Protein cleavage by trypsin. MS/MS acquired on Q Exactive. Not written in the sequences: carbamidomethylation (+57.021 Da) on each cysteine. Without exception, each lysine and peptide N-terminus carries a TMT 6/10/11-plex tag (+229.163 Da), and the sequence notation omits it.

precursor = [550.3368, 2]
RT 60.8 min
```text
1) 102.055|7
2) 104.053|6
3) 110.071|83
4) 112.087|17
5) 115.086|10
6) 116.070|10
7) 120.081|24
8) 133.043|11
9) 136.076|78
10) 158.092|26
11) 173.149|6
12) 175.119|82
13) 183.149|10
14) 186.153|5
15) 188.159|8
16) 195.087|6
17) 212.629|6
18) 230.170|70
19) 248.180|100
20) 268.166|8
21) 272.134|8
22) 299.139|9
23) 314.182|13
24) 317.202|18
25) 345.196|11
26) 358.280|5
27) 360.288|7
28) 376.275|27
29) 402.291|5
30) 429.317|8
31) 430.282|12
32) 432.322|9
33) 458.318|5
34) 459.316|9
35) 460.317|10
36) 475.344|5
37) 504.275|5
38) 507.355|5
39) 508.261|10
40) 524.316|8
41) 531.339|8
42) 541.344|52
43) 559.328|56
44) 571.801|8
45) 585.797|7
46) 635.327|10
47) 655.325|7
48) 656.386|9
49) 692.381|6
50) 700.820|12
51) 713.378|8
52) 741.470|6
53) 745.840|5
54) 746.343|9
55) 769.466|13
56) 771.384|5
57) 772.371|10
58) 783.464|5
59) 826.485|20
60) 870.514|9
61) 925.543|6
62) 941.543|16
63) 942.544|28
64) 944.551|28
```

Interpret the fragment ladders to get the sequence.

The precursor at m/z 550.3368 with charge 2+ has a neutral mass of 1098.659 Da.

y ions, from the C-terminus, starting at water plus a proton (19.018):
y1 175.119: +156.101 = R
y(n) 541.344: +366.225 = a gap, left open
y(n) 783.464: +242.120 = a gap that could be E + L/I, or N + Q
The gap from the last y ion to the whole peptide (MH+) is 316.20, which corresponds to S with the terminal +229.16

b ions, from the N-terminus, starting at a proton (1.007):
b1 317.202: +316.195 = S with the terminal +229.16
b2 430.282: +113.080 = L/I
b3 559.328: +129.046 = E
b4 656.386: +97.058 = P
b5 769.466: +113.080 = L/I
b6 826.485: +57.019 = G
b7 925.543: +99.058 = V
Difference between MH+ less water and the last b ion: 156.11 = R

The match is SIEPIGVR (calculated mass 1098.660 Da). The ladders do not distinguish L from I.

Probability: 0.99
Matched peaks: y1 +R at 175.119, y5 at 541.344, y7 +IE at 783.464, b1 +S at 317.202, b2 +I at 430.282, b3 +E at 559.328, b4 +P at 656.386, b5 +I at 769.466, b6 +G at 826.485, b7 +V at 925.543, y1-NH3 at 158.092, y3-NH3 at 314.182, y5-NH3 at 524.316, a2 at 402.291, a3 at 531.339, a5 at 741.470, internal PIG at 268.166, E immonium at 102.055, R-NH3 immonium at 112.087, cleaved tag at 230.170